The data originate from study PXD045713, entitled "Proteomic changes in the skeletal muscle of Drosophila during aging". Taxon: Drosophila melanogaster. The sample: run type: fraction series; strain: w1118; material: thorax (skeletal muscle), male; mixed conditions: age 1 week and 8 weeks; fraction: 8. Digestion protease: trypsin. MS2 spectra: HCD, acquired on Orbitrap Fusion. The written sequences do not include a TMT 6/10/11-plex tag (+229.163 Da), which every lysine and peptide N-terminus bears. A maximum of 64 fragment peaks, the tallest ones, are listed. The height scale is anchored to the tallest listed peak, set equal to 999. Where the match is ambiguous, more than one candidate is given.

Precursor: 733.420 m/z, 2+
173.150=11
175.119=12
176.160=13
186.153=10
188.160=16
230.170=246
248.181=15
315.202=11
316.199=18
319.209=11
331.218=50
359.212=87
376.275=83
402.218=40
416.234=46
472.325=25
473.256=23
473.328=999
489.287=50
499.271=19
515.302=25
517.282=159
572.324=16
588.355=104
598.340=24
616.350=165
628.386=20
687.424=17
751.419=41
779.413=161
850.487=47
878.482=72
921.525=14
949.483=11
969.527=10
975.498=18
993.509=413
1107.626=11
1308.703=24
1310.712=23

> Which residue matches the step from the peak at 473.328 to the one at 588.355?
That is a gap of 115.027, so it matches aspartate (D) (residue mass 115.027).

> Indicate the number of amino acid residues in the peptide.
9 residues in total.

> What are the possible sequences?
  EGTVYVDPK [99%]

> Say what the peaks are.
473.328 = y2; 993.509 = b7; 230.170 = intact tag; 616.350 = b4; 779.413 = b5; 517.282 = b3; 588.355 = y3; 359.212 = b1; 376.275 = y1; 878.482 = b6; 331.218 = a1; 489.287 = a3; 850.487 = y5; 416.234 = b2; 751.419 = a5; 598.340 = b4-H2O; 499.271 = b3-H2O; 975.498 = b7-H2O; 687.424 = y4; 1107.626 = y8

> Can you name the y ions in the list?
y1, y2, y3, y4, y5 and y8.

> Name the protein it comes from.
GH01208p (Dmel\CG17292, Q7K3Z8), residues 313 to 321.

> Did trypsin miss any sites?
Missed sites: 0.

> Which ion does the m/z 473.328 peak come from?
m/z 473.328, ion y2, the last 2 residues (PK), charge 1+.